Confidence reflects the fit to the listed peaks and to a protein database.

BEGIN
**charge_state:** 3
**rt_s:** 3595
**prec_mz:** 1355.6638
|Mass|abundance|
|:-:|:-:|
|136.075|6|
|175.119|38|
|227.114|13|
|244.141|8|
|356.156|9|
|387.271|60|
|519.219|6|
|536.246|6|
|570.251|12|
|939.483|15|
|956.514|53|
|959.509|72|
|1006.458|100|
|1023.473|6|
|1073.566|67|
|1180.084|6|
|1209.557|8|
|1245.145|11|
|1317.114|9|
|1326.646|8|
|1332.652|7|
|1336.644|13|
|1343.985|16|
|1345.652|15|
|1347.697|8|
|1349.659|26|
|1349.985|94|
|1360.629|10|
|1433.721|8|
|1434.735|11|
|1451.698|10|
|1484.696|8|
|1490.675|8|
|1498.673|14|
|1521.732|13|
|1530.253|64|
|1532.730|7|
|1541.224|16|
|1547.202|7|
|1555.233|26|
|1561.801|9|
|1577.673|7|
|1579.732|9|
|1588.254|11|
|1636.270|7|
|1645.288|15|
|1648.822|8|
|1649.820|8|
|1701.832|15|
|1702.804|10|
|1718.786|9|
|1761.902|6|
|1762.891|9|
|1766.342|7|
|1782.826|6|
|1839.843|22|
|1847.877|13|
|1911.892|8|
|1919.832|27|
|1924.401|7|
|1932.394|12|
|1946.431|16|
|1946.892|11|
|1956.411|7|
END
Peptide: SREYQLNDSASYYLNDLDRISQSNYIPTQQDVLR
Assignment confidence: 90%
Lower-ranked matches: none close
Elemental formula: C175H270N50O62
Intensity explained: 74%
Backbone bonds with an ion: 15 of 33
From protein: Guanine nucleotide-binding protein G(i) subunit alpha-3 (GNAI3, P08754)
Protein positions: 143-176
Peak assignments:
| m/z | ion |
|---|---|
| 175.119 | y1 |
| 387.271 | y3 |
| 956.514 | y8 |
| 1433.721 | y12 |
| 1561.801 | y13 |
| 1648.822 | y14 |
| 1761.902 | y15 |
| 959.509 | y16^2 |
| 1073.566 | y18^2 |
| 1530.253 | y26^2 |
| 1326.646 | y33^3 |
| 244.141 | b2 |
| 536.246 | b4 |
| 1006.458 | b8 |
| 1577.673 | b13 |
| 1919.832 | b16 |
| 1498.673 | b25^2 |
| 1555.233 | b26^2 |
| 1839.843 | b31^2 |
| 939.483 | y8-NH3 |
| 1521.732 | y26-NH3^2 |
| 1636.270 | y28-NH3^2 |
| 227.114 | b2-NH3 |
| 356.156 | b3-NH3 |
| 519.219 | b4-NH3 |
| 1645.288 | b28-H2O^2 |
| 1349.659 | p-H2O^3 |
| 1349.985 | p-NH3^3 |
| 570.251 | internal PTQQD |
| 136.075 | imm(Y) |
| 1434.735 | y12+i |
| 1649.820 | y14+i |
| 1762.891 | y15+i |

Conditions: Sample species: Homo sapiens. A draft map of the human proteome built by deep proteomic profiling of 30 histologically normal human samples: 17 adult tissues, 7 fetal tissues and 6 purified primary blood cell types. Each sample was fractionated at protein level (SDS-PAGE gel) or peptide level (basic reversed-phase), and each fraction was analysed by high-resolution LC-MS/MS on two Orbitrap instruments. Conditions of this sample: clinical group: histologically normal; time: fetal; material: testis; extract: basic reversed-phase peptide fractionation; method: basic reversed-phase fractionation, LTQ Orbitrap Elite; fraction: 11. Digested with trypsin. Fragmentation mode: HCD.